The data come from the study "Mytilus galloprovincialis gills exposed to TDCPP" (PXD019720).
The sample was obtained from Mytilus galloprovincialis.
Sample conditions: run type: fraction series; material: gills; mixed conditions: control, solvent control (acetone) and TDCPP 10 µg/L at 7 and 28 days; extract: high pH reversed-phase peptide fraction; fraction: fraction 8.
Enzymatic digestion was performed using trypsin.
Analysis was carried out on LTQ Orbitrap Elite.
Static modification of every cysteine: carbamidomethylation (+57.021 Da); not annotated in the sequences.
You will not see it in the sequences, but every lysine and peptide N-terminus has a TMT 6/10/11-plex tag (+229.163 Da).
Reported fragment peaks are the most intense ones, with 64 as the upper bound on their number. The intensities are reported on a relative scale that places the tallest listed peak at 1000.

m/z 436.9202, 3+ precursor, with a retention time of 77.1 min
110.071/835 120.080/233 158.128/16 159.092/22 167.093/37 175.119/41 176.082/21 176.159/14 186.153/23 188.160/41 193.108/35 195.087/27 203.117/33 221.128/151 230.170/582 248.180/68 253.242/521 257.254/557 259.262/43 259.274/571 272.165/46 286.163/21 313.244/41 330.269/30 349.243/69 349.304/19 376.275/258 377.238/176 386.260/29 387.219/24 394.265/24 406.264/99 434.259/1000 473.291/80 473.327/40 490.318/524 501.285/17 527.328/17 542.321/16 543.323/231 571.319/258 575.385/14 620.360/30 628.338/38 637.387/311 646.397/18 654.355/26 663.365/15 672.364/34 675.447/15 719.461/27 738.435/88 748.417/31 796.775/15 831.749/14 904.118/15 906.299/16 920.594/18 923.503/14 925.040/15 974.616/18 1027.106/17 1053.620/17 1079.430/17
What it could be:
1. FGHTFNK | secure, 99%
Mods: only the fixed ones; Monoisotopic mass: 1307.7392 Da; Protein match: Protein disulfide-isomerase (MGAL_10B042352, A0A8B6BL85); Measured neutral mass: 1307.739 Da; Stretches of unproven order: none
Labelled peaks: 376.275 [y1]; 490.318 [y2]; 637.387 [y3]; 738.435 [y4]; 377.238 [b1]; 434.259 [b2]; 571.319 [b3]; 286.163 [b3^2]; 672.364 [b4]; 473.291 [y2-NH3]; 620.360 [y3-NH3]; 654.355 [b4-H2O]; 349.243 [a1]; 406.264 [a2]; 543.323 [a3]; 167.093 [GH-CO internal]; 195.087 [GH internal]; 110.071 [immonium H]; 120.080 [immonium F]; 230.170 [tag ion]